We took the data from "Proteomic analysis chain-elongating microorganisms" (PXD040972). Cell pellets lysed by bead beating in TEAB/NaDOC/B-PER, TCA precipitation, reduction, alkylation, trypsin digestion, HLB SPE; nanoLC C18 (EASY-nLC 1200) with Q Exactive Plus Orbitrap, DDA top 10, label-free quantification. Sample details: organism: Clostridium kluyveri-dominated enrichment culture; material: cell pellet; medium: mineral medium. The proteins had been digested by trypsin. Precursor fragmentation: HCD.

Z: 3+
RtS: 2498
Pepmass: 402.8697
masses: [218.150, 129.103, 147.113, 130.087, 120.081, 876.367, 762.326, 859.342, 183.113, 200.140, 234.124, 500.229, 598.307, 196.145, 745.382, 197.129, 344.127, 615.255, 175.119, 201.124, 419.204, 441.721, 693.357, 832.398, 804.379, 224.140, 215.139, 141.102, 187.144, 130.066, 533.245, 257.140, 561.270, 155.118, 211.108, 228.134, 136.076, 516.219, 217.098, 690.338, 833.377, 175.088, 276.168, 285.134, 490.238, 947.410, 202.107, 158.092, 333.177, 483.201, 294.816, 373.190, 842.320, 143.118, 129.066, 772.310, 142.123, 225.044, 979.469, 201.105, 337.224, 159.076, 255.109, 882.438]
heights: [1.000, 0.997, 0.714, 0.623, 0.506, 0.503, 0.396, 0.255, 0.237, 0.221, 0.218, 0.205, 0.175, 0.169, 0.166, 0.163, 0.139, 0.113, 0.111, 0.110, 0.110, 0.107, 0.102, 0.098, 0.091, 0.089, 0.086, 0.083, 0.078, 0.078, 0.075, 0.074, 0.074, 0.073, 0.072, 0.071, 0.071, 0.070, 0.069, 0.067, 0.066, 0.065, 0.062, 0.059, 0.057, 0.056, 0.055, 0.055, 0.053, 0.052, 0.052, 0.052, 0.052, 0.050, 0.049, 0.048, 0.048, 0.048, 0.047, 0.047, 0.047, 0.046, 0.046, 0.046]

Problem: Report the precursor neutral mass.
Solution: 1205.587 Da, calculated as (m/z − 1.00728) × 3.

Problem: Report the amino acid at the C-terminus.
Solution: K, lysine.

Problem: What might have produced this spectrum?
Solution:
1. INFDRPMDAK, firm, 99%

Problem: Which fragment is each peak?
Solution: immonium F 120.081 | y1-H2O 129.103 | y1-NH3 130.087 | y1 147.113 | a2 200.140 | y2-NH3 201.124 | b2-NH3 211.108 | y2 218.150 | b2 228.134 | y3 333.177 | internal-PMD 344.127 | internal-FDR 419.204 | internal-DRPM 500.229 | internal-NFDR 533.245 | y5 561.270 | y7 832.398 | y8 979.469